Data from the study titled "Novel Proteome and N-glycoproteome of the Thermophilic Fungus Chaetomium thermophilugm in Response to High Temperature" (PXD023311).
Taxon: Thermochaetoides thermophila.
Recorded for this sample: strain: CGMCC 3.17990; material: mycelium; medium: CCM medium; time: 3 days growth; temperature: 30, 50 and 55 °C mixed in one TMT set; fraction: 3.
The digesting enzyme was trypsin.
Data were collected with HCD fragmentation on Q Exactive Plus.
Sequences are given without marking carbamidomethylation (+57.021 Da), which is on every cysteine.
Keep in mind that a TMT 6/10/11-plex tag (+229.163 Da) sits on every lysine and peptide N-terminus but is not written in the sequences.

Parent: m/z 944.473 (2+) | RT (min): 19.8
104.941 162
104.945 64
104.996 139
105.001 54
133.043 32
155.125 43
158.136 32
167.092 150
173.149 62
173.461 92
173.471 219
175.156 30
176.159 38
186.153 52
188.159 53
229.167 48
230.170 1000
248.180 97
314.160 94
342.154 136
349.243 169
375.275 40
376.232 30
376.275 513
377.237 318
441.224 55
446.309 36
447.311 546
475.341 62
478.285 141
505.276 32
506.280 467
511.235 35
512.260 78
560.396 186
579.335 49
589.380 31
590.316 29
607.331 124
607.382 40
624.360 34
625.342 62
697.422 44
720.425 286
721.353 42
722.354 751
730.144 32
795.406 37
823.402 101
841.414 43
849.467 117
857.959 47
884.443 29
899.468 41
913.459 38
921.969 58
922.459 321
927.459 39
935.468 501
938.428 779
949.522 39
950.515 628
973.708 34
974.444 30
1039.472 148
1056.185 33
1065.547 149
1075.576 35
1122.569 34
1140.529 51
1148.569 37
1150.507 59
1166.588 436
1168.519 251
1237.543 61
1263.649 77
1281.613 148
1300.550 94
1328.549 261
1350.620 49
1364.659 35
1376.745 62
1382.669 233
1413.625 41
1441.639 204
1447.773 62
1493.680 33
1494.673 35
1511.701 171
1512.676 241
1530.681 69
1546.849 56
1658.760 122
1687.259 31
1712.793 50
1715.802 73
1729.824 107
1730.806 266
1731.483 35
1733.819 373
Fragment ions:
- intact tag, 230.170
- b6, 938.428
- b4, 722.354
- y6, 950.515
- y2, 447.311
- y1, 376.275
- prec-H2O++, 935.468
- b2, 506.280
- y8, 1166.588
- b1, 377.237
- y4, 720.425
- b9, 1328.549
- b8, 1168.519
- b11, 1512.676
- y10, 1382.669
- b10, 1441.639
- y3, 560.396
- y11, 1511.701
- a1, 349.243
- y7, 1065.547
- y9, 1281.613
- b7, 1039.472
- a2, 478.285
- b3, 607.331
- y5, 849.467
- b5, 823.402
- a9, 1300.550
- b8-H2O, 1150.507
- a8, 1140.529
- a3, 579.335
- a5, 795.406
- y8-H2O, 1148.569
- y10-H2O, 1364.659
- Imm-C(cam), 133.043
What it could be:
1. FETDTDTECIAK - secure
Chemical formula: C75[13C]8H132N16[15N]2O29S
Cleavages seen: 11 of 11
Protein match: glutamine--fructose-6-phosphate transaminase (isomerizing) (CTHT_0003740, G0RZP9)
Protein positions: 184-195
Organism: Chaetomium thermophilum